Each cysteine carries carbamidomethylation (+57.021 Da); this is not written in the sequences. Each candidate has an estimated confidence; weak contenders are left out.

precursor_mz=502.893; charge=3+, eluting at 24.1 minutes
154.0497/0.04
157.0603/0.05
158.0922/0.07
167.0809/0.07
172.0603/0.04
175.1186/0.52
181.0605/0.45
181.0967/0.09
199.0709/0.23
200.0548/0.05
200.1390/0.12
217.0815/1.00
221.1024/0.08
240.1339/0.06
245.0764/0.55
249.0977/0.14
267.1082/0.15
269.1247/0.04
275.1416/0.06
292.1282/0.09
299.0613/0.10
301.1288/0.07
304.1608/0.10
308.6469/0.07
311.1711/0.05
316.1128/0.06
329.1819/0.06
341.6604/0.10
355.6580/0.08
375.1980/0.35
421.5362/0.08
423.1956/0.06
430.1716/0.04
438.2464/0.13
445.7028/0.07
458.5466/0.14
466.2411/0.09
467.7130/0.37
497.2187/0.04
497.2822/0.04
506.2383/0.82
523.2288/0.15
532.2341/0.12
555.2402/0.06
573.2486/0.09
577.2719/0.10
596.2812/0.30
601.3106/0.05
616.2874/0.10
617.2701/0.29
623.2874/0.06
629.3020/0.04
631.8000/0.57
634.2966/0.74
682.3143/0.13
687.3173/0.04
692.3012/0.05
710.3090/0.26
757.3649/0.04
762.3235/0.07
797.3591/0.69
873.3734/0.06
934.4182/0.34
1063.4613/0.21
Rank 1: DEAKEHYQMAER
Estimated probability: 0.99
Could also be: none in contention
Molecular formula: C62H95N19O23S
Intensity explained: 81%
Bond coverage: 10 of 11
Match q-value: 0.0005
Peak annotations: y1-NH3 at 158.0922 | y1 at 175.1186 | internal-AK at 200.1390 | a2 at 217.0815 | b2 at 245.0764 | internal-EH-H2O at 249.0977 | internal-EH at 267.1082 | internal-YQ at 292.1282 | internal-HY at 301.1288 | y2 at 304.1608 | y5-H2O 2+ at 308.6469 | internal-EAK-H2O at 311.1711 | b3 at 316.1128 | internal-EAK at 329.1819 | b6 2+ at 355.6580 | y3 at 375.1980 | y10 3+ at 421.5362 | internal-EHY at 430.1716 | internal-AKEH at 466.2411 | y7 2+ at 467.7130 | p-NH3 3+ at 497.2187 | y4 at 506.2383 | y8-H2O 2+ at 523.2288 | y8 2+ at 532.2341 | b5-H2O at 555.2402 | b5 at 573.2486 | y9 2+ at 596.2812 | y5-H2O at 616.2874 | y5-NH3 at 617.2701 | y10-NH3 2+ at 623.2874 | y10 2+ at 631.8000 | y5 at 634.2966 | a6 at 682.3143 | y11-H2O 2+ at 687.3173 | b6-H2O at 692.3012 | b6 at 710.3090 | y6 at 797.3591 | b7 at 873.3734 | y7 at 934.4182 | y8 at 1063.4613

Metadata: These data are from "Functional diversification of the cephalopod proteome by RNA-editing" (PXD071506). The study's record names Homo sapiens and Doryteuthis pealeii. The peptides result from digestion with trypsin. How were the spectra acquired? On Orbitrap Exploris 480, using HCD.